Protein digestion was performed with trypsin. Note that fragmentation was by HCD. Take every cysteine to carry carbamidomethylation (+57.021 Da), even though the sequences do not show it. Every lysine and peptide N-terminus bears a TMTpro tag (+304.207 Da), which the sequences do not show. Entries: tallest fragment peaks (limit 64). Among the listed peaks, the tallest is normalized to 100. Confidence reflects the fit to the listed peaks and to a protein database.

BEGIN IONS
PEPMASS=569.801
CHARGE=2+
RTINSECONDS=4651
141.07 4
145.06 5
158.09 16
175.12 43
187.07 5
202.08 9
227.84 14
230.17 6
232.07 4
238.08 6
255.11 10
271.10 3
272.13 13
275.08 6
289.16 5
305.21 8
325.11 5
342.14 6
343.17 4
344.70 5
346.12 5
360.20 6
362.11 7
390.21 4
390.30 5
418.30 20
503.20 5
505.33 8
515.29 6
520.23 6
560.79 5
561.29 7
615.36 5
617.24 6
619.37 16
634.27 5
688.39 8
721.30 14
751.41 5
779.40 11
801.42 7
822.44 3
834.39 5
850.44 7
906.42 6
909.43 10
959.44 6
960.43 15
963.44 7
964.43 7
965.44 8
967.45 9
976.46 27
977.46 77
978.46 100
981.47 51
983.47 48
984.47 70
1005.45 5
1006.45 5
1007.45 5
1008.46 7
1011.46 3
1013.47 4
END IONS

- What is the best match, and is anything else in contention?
  LSNCANR
P(correct): 0.99
Close rivals: none found

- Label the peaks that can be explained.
  y1-NH3	158.09
y1	175.12
y2-NH3	272.13
y2	289.16
whole tag	305.21
y3-NH3	343.17
NCA internal	346.12
y3	360.20
SNC internal	362.11
a1	390.30
b1	418.30
y4-NH3	503.20
b2	505.33
y4	520.23
precursor-H2O++	560.79
precursor-NH3++	561.29
y5-NH3	617.24
b3	619.37
y5	634.27
y6	721.30
a4	751.41
b4	779.40
a5	822.44
b5	850.44